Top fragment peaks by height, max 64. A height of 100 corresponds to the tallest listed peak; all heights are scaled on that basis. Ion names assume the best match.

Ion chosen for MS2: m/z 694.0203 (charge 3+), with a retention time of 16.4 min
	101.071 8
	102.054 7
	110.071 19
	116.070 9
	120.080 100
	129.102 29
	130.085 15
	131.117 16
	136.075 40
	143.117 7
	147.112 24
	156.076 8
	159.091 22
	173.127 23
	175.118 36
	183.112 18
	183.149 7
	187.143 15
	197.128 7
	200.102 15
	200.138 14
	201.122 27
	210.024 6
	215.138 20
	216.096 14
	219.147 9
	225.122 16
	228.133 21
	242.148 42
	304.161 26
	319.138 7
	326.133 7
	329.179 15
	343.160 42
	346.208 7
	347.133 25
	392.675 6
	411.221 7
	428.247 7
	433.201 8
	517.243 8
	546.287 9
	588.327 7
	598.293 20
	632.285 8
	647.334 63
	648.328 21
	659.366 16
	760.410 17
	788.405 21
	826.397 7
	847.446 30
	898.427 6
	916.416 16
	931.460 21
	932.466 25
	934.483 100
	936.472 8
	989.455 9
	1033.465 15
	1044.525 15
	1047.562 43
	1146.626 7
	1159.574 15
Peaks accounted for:
y1 +R 175.118
y2 +E 304.161
y3 +E 433.201
y4 +L 546.287
y5 +T 647.334
y6 +I 760.410
y7 +S 847.446
y8 +S 934.483
y9 +L 1047.562
y10 +V 1146.626
b2 +IQ 242.148
b3 +S 329.179
b6 +STD 632.285
b10 1033.465
b2-NH3 225.122
internal TNVL 428.247
immonium Q 101.071
immonium E 102.054
Possible sequences:
  IQSSTDSTNVLSSITLEER (99%)
Mods: none
Molecular formula: C85H146N24O36
Calculated mass: 2079.0332 Da
Precursor mass error: +2.8 ppm
Matched intensity: 36%
Bond coverage: 13 of 18
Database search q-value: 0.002
Protein match: Bifunctional purine biosynthesis protein purH (purH, Q86L14)
Residues: 155-173
Species: Dictyostelium discoideum
Precursor neutral mass: 2079.039 Da
Order taken from the database: I1-Q2, S4-D6, S7-N9

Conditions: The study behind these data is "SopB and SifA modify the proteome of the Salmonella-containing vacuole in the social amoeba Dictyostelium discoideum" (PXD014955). The study's record names Dictyostelium discoideum and Salmonella enterica subsp. enterica serovar Typhimurium str. 14028S. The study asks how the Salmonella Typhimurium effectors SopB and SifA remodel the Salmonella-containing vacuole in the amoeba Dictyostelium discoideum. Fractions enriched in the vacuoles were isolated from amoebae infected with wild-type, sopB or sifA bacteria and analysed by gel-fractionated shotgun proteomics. The sample: fraction: gel slice 5. The proteins had been digested by trypsin. Data were collected with HCD fragmentation on Q Exactive.